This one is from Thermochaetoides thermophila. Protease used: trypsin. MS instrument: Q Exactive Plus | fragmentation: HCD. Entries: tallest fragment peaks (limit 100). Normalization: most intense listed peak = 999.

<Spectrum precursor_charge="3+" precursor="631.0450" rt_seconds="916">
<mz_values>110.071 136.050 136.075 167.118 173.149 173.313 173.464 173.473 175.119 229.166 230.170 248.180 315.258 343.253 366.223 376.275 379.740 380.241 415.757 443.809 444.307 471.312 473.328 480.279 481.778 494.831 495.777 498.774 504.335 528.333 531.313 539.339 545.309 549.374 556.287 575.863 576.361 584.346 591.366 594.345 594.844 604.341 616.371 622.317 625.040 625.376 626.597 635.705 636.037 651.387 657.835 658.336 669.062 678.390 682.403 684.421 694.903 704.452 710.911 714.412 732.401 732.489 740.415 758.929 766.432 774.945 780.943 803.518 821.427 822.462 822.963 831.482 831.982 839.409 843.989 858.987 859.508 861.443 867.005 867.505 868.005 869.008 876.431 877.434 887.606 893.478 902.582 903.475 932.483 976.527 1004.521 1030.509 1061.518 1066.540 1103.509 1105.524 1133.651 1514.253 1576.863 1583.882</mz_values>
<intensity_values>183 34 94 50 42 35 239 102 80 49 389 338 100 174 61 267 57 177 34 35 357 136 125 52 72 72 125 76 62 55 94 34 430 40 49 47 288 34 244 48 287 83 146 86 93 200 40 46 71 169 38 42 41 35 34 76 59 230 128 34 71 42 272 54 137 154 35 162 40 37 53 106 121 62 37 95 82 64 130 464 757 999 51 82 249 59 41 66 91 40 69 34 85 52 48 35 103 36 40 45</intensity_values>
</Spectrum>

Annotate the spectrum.
376.275 = y(1), 887.606 = y(4), 444.307 = y(4)^2, 494.831 = y(5)^2, 576.361 = y(6)^2, 682.403 = y(8)^2, 710.911 = y(9)^2, 774.945 = y(10)^2, 343.253 = b(1), 471.312 = b(2), 528.333 = b(3), 740.415 = b(5), 903.475 = b(6), 1004.521 = b(7), 766.432 = y(10)-NH3^2, 315.258 = a(1), 976.527 = a(7), 625.040 = parent-H2O^3, 136.075 = Imm-Y, 230.170 = intact tag, 625.376 = parent-H2O^3 isotope

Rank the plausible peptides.
1. [+229.1629]-IQGPN[+0.9840]YTPGK[+229.1629]K[+229.1629] (almost certain, 99%)

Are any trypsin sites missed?
The enzyme failed to cut after K10, giving a count of 1.

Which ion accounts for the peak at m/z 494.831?
The signal at m/z 494.831 corresponds to y(5)^2, namely the last 5 residues (TPGKK), charge 2+.

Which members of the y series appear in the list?
y1, y4, y5, y6, y8, y9 and y10.